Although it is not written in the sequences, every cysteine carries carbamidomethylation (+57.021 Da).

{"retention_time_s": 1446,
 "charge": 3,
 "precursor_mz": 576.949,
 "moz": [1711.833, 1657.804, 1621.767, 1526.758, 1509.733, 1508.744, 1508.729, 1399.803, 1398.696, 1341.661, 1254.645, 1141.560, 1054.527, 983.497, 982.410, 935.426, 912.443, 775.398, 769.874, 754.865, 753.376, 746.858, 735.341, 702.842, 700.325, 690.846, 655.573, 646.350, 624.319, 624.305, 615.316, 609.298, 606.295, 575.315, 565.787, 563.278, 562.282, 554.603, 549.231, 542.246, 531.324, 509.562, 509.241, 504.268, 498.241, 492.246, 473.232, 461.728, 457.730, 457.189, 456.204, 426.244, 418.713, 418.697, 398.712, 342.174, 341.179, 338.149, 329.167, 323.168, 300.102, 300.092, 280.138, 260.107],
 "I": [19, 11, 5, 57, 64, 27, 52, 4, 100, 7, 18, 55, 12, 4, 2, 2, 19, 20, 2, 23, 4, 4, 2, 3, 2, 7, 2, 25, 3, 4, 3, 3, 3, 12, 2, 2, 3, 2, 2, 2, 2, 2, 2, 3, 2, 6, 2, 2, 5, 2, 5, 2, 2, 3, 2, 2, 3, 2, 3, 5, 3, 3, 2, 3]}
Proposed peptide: AMQGSISAAHEAGLTER
Certainty: 0.99
Elemental formula: C70H117N23O26S | Calculated mass: 1727.8261 Da | Share of listed intensity explained: 73% | Backbone bonds with an ion: 12 of 16 | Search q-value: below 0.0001 | Source protein: Methyl-accepting chemotaxis protein (CCNA_02364, A0A0H3CBW6) | Measured neutral mass: 1727.825 Da | Stretches of unproven order: G13-R17
Assignments:
260.107	internal MQ
280.138	internal AAH
338.149	internal AHE
457.189	b5-H2O
492.246	y9^2+
542.246	b11^2+
562.282	y11-H2O^2+
575.315	y5
646.350	y6
690.846	y14-H2O^2+
754.865	y15-H2O^2+
775.398	y7
912.443	y8
983.497	y9
1054.527	y10
1141.560	y11
1254.645	y12
1341.661	y13
1398.696	y14
1508.744	y15-H2O
1509.733	y15-NH3
1526.758	y15
1657.804	y16

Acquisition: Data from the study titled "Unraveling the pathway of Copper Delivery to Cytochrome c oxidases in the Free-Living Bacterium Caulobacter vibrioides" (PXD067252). Source organism: Caulobacter vibrioides NA1000. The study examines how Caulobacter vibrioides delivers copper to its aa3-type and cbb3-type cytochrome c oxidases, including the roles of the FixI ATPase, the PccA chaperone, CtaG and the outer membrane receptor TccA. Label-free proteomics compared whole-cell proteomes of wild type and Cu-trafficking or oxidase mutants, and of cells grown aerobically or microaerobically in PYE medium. Recorded for this sample: strain: NA1000; material: whole cells. The protease here was trypsin. Mass spectrometer used: timsTOF Pro.